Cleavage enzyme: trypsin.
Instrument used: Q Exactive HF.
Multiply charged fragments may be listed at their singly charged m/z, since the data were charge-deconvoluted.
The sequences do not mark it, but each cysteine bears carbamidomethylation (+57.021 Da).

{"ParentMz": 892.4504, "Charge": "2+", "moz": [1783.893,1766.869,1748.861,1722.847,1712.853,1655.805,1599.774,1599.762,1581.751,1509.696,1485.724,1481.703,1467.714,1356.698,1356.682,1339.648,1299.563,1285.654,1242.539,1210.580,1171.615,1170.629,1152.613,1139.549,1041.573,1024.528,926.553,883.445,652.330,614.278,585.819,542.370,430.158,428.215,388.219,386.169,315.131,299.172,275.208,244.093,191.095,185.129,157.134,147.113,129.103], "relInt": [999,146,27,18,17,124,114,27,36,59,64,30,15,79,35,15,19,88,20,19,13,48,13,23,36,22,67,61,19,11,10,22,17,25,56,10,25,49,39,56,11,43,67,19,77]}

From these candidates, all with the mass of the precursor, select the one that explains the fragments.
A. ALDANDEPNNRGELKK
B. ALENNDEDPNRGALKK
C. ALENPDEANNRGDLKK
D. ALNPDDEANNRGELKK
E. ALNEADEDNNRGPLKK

Candidate E. How many b and y ions does each candidate match? 6 for A, 8 for B, 8 for C, 8 for D and 19 for E.

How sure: 99%
Labelled peaks:
ion	m/z
y1-18	129.103
y1	147.113
a2	157.134
b2	185.129
y2	275.208
b3	299.172
internal NEA	315.131
b4	428.215
internal NEAD	430.158
y5	542.370
y10^2	585.819
b6	614.278
precursor-18^2	883.445
y8	926.553
y9	1041.573
y10-18	1152.613
y10	1170.629
b11	1242.539
y11	1285.654
b12	1299.563
y12-17	1339.648
y12	1356.682
y13-18	1467.714
a14	1481.703
y13	1485.724
b14	1509.696
y14-18	1581.751
y14	1599.774
y15	1712.853
precursor	1783.893